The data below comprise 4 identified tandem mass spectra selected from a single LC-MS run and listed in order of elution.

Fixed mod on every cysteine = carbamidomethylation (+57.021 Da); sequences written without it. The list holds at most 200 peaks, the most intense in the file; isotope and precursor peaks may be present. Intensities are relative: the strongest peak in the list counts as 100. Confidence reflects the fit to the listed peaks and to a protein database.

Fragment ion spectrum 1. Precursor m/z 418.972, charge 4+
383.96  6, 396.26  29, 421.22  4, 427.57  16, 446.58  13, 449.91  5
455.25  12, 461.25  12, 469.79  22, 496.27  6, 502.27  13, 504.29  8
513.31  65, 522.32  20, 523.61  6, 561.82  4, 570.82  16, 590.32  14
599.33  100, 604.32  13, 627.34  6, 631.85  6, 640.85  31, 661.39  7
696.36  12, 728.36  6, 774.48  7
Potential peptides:
* NITM(ox)GDSFIRPHLR (confidence 90%)
Modified residues: oxidation on M4
Intensity explained: 60%
Bond coverage: 6 of 13
Order not fixed by the main ion series: N1-M4, I9-R10, P11-R14
Fragment matches:
y6++	396.26
y7++	469.79
internal SFIR	504.29
y8++	513.31
y4	522.32
y9-H2O++	561.82
y9++	570.82
y10++	599.33
y5-NH3	661.39
y6-NH3	774.48

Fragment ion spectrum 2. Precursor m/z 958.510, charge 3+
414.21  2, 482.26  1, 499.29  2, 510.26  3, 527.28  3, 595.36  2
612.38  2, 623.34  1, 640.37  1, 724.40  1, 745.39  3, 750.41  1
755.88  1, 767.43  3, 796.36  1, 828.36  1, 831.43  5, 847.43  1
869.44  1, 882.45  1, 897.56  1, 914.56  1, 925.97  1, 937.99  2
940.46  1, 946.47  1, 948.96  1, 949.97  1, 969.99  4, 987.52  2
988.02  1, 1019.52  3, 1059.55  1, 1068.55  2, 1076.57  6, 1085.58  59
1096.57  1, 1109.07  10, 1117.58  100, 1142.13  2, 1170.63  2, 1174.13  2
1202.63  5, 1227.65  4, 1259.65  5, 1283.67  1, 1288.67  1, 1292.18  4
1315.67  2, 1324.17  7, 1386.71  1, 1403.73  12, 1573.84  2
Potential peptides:
* ILENGIPVVSNQVQHSIVDM(ox)RPQQR (confidence 90%)
Modified residues: oxidation on M20
Intensity explained: 84%
Bond coverage: 10 of 24
Order not fixed by the main ion series: P7-V8, S10-N11, Q12-V13, Q14-D19, M20-R25
Fragment matches:
y3-NH3	414.21
a5	499.29
b5-NH3	510.26
b5	527.28
b6-NH3	623.34
b6	640.37
y12++	755.88
y6-CH4SO	767.43
y6	831.43
y14++	869.44
y16-CH4SO++	937.99
y16++	969.99
y17-CH4SO++	987.52
y17-CH4SO++ isotope	988.02
y17++	1019.52
y19-CH4SO++	1085.58
y19-NH3++	1109.07
y19++	1117.58
y20-CH4SO++	1142.13
y21-CH4SO++	1170.63
y20++	1174.13
y21++	1202.63
y22-CH4SO++	1227.65
y22++	1259.65
y23-CH4SO++	1292.18
y23-NH3++	1315.67
y23++	1324.17

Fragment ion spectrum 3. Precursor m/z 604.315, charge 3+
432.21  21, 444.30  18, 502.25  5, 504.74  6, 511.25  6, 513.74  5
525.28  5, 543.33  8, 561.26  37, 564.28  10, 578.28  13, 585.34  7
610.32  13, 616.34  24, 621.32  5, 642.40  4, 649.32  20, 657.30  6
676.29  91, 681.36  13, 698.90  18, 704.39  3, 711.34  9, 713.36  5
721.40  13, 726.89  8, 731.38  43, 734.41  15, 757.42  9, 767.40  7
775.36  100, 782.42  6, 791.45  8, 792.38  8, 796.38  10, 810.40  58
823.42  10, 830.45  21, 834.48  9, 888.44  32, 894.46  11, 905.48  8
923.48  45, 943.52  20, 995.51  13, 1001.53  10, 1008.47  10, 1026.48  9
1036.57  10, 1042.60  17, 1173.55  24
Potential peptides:
* VGPEGGLAELIVDEAEGR (confidence 90%)
Modified residues: none
Intensity explained: 50%
Bond coverage: 8 of 17
Order not fixed by the main ion series: V1-L7, A15-R18
Fragment matches:
y4	432.21
y5	561.26
b7	610.32
y6	676.29
b8	681.36
y7	775.36
b9-H2O	792.38
b9	810.40
y8	888.44
b10-H2O	905.48
b10	923.48
y9	1001.53
b11	1036.57
Probable second peptide in the scan: RM(ox)PTFFETFPVVLVDGDGIVR (4+), giving y6 616.34, b5 649.32, b6 796.38, y9 943.52, b8 1026.48, b9 1173.55

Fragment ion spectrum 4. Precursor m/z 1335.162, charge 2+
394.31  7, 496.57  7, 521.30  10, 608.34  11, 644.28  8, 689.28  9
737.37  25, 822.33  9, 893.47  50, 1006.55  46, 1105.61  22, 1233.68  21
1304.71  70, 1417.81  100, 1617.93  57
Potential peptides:
* FEDDSIDETSILAQVLGVESSISSK (confidence 90%)
Modified residues: none
Intensity explained: 95%
Bond coverage: 10 of 24
Order not fixed by the main ion series: F1-D7, E8-T9, S10-I11, G17-V18, E19-S20, S21-K25
Fragment matches:
y5	521.30
y12-H2O++	608.34
b6-H2O	689.28
y7	737.37
b7	822.33
y9	893.47
y10	1006.55
y11	1105.61
y12	1233.68
y13	1304.71
y14	1417.81
y16	1617.93

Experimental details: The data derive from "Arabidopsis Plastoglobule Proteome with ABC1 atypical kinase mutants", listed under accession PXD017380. Organism: Arabidopsis thaliana. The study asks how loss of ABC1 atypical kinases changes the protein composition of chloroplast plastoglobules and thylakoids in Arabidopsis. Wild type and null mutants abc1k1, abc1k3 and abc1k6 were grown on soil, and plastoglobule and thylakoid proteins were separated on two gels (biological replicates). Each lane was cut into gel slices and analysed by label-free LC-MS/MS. Thylakoids pelleted from leaf homogenate; plastoglobules released by sonication and floated on sucrose, lyophilized; SDS-PAGE, lanes cut into 7 or 9 slices, in-gel trypsin digestion; label-free nano-LC-MS/MS on Q Exactive. enzyme=trypsin. Instrument: Q Exactive.